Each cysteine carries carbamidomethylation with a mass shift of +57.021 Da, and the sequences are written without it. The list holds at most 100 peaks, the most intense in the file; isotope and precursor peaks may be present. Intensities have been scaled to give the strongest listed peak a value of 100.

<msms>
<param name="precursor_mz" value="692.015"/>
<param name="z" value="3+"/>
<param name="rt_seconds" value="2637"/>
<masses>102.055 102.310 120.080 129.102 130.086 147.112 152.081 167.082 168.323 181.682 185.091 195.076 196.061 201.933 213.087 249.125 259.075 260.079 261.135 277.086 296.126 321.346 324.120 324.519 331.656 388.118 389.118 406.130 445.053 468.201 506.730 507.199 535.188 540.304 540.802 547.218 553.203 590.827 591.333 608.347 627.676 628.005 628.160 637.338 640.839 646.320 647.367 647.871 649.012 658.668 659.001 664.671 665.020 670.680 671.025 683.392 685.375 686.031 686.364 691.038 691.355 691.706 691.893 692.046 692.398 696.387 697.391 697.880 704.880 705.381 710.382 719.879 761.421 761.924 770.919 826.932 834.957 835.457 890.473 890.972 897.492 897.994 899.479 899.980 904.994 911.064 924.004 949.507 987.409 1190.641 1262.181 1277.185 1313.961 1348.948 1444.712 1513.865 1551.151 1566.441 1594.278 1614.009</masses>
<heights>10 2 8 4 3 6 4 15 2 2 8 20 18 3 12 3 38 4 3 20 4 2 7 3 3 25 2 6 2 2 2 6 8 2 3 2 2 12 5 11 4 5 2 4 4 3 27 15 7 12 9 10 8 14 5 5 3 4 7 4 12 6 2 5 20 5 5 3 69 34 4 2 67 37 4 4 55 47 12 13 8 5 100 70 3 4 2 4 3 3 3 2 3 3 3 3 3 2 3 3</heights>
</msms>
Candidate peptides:
1. EM(ox)EFLDITSIRDTRFGK	firm, 99%
Modified residues: oxidation on M2 | Formula: C90H144N24O30S | Theoretical neutral mass: 2073.0201 Da | Intensity explained: 69% | Bond coverage: 9 of 16
Assignments:
147.11,y1
608.35,y5
540.30,y9²⁺
590.83,y10²⁺
647.37,y11²⁺
704.88,y12²⁺
761.42,y13²⁺
834.96,y14²⁺
899.48,y15²⁺
277.09,b2
406.13,b3
553.20,b4
129.10,y1-H2O
130.09,y1-NH3
890.47,y15-H2O²⁺
213.09,b2-CH4SO
259.08,b2-H2O
388.12,b3-H2O
535.19,b4-H2O
102.06,a1
670.68,parent-CH4SO³⁺
120.08,Imm-F
260.08,b2-H2O iso1
389.12,b3-H2O iso1
540.80,y9²⁺ iso1
591.33,y10²⁺ iso1
647.87,y11²⁺ iso1
705.38,y12²⁺ iso1
761.92,y13²⁺ iso1
835.46,y14²⁺ iso1
890.97,y15-H2O²⁺ iso1
899.98,y15²⁺ iso1

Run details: Species sampled: Homo sapiens. Digestion: trypsin. The data were collected using HCD fragmentation.